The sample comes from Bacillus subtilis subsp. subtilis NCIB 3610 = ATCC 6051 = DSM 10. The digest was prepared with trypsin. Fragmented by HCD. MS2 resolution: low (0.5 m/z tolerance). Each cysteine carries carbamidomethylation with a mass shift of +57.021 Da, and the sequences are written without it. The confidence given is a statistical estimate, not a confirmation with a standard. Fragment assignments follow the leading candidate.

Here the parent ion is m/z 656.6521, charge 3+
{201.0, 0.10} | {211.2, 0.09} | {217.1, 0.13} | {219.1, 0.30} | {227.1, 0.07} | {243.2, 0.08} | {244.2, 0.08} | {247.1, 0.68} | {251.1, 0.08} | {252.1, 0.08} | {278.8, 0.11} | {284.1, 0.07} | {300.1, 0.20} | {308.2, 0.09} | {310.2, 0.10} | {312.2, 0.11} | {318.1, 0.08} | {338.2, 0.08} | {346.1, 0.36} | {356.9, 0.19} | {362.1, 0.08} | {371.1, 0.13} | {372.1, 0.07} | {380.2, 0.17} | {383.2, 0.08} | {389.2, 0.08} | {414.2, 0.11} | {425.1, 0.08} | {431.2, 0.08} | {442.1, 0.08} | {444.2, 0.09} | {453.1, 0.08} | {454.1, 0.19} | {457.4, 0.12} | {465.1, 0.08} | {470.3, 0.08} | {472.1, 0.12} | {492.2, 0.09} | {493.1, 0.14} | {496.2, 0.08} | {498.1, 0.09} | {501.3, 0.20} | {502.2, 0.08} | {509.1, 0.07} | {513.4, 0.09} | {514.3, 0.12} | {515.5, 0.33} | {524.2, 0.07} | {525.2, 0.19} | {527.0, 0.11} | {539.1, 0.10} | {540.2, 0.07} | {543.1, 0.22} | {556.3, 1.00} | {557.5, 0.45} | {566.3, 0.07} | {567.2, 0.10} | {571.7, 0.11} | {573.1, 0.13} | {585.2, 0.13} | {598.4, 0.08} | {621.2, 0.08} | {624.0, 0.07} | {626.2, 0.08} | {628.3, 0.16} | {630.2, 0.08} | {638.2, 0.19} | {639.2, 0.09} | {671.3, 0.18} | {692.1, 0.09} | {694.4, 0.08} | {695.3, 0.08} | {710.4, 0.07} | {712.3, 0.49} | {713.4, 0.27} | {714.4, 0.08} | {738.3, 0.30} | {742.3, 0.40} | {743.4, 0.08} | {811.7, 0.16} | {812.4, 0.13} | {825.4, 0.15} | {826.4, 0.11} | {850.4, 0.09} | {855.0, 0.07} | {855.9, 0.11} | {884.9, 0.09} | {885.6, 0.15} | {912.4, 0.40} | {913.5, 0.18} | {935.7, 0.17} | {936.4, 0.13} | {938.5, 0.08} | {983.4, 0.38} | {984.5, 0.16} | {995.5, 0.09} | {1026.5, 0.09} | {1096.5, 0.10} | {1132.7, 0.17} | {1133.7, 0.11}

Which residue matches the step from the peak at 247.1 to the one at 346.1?
The distance between the peaks is 99.0, which fits the residue mass of valine (V), 99.1.

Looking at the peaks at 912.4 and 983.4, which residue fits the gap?
The gap comes to 71.0. The residue that fits is alanine (A), residue mass 71.0.

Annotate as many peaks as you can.
312.2 (y2 +HR), 556.3 (y4 +PF), 278.8 (y4 2+), 671.3 (y5 +D), 742.3 (y6 +A), 912.4 (y8 +GI), 983.4 (y9 +A), 492.2 (y9 2+), 1096.5 (y10 +L), 738.3 (y13 2+ +SEY), 812.4 (y14 2+ +F), 247.1 (b2 +MD), 346.1 (b3 +V), 442.1 (y3-NH3), 318.1 (a3), 465.1 (a4), 493.1 (b4 or b8 2+), 743.4 (y6 iso1), 913.5 (y8 iso1), 984.5 (y9 iso1)

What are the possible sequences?
MDVFSEYLAGIADPFHR - 0.99

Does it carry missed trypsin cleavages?
None.

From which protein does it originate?
Intracellular iron chaperone frataxin (fra, Q797E6), residues 1 to 17.